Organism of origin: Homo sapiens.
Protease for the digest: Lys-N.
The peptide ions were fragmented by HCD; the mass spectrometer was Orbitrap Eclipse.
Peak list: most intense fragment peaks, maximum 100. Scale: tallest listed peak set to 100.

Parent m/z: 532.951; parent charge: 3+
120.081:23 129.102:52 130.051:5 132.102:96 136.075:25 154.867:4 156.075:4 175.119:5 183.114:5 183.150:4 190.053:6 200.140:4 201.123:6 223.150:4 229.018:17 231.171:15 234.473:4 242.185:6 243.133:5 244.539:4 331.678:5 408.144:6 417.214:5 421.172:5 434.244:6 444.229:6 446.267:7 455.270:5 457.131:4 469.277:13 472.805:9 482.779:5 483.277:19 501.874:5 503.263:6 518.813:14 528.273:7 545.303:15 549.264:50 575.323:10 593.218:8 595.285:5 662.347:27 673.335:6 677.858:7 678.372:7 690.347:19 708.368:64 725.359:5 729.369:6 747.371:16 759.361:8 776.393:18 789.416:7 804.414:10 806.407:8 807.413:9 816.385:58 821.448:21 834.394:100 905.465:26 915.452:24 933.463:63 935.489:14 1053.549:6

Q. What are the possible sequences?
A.
#1 KSFADINLYREQI (0.99)

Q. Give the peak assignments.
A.
ion	m/z
imm. F	120.08
y1+	132.10
imm. Y	136.08
y2-NH3+	243.13
b6++	331.68
b4-NH3+	417.21
SFAD internal	421.17
y4-NH3+	528.27
y4+	545.30
b5+	549.26
b6+	662.35
y5-H2O+	690.35
y5+	708.37
b7-NH3+	759.36
b7+	776.39
y6-NH3+	804.41
y6+	821.45
y7+	935.49